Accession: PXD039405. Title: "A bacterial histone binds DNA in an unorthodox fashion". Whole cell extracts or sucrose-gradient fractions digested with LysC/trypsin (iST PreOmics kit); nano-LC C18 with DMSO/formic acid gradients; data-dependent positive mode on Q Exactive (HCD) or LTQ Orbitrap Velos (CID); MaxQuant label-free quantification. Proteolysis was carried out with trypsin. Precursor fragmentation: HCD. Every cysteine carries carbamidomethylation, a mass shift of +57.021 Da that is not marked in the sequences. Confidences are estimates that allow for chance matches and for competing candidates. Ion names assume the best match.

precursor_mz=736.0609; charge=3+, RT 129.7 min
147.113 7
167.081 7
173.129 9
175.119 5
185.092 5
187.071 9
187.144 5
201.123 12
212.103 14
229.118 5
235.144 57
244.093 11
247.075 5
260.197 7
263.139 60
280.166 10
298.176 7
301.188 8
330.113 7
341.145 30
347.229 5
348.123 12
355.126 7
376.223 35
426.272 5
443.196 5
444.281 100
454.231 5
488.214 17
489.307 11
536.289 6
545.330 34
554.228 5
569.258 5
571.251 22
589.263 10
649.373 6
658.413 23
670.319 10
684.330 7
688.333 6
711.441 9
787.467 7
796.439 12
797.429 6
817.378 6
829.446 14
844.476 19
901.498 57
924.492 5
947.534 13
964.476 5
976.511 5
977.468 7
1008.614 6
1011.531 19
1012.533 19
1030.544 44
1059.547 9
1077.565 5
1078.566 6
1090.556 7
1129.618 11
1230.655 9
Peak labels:
- y1, 147.113
- int. PS-H2O, 167.081
- int. TV-CO, 173.129
- int. PS, 185.092
- int. EG, 187.071
- int. TV, 201.123
- int. PN, 212.103
- int. VE, 229.118
- a2, 235.144
- int. NE, 244.093
- y2, 260.197
- b2, 263.139
- int. PSL-H2O, 280.166
- int. PSL, 298.176
- int. PNE, 341.145
- y3, 347.229
- b3, 376.223
- y4-H2O, 426.272
- y4, 444.281
- int. LPNE, 454.231
- int. PNEF, 488.214
- b4, 489.307
- y5, 545.330
- int. PNEFT, 589.263
- y6, 658.413
- int. PNEFTV, 688.333
- b7, 829.446
- y8, 844.476
- y9, 901.498
- b8, 976.511
- y10-H2O, 1012.533
- y10, 1030.544
- b9-H2O, 1059.547
- b9, 1077.565
- b9 isotope, 1078.566
- y11, 1129.618
- y12, 1230.655
Best hit: YVILPNEFTVEGGELTPSLK
How sure: 0.99
Modified residues: none
Calculated monoisotopic mass: 2205.1569 Da
Error: +1.8 ppm
Backbone bonds with an ion: 15 of 19
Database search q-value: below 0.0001
Observed mass: 2205.161 Da
Residues whose order the peaks leave open: Y1-V2, P5-E7, G13-E14